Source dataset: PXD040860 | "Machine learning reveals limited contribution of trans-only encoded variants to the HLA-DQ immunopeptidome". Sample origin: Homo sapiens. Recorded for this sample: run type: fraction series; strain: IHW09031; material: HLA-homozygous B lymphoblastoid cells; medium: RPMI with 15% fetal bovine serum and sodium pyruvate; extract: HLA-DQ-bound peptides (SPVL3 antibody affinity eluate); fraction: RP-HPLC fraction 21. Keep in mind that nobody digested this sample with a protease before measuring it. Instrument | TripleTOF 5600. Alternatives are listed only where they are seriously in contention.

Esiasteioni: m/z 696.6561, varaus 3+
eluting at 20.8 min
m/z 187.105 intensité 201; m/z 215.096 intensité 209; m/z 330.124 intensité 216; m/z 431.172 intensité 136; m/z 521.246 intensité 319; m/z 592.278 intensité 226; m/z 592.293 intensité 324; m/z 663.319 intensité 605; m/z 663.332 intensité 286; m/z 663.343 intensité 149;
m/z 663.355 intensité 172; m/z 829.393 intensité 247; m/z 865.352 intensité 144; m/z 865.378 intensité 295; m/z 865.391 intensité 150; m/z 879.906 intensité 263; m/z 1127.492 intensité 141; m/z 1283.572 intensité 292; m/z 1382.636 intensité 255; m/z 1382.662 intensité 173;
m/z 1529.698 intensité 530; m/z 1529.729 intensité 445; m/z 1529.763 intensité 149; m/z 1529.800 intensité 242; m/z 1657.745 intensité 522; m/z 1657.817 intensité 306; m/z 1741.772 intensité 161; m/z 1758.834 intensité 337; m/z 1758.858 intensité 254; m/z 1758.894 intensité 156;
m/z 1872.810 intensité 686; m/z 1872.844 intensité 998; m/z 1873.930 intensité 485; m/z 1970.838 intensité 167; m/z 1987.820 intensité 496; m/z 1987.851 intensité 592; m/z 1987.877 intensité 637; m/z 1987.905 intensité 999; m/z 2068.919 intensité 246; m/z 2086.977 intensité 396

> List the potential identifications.
1. VDDTQFVRFDSDAASQRM - secure, 99%

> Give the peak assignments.
mz,ion
187.105,a2
215.096,b2
330.124,b3
431.172,b4
521.246,y4
592.293,y5
663.319,y6
829.393,y14++
865.378,y8
879.906,y15++
1127.492,y10
1283.572,y11
1382.636,y12
1529.729,y13
1657.745,y14
1741.772,y15-NH3
1758.834,y15
1970.838,y17-H2O

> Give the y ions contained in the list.
y4, y5, y6, y8, y10, y11, y12, y13, y14 and y15.

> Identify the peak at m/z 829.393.
The peak at m/z 829.393 is the ion y14++, which here means the last 14 residues (QFVRFDSDAASQRM), charge 2+.

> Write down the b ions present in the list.
b2, b3 and b4.

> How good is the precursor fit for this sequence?
Taking 696.6532 as the calculated m/z, the error equals +4.1 ppm.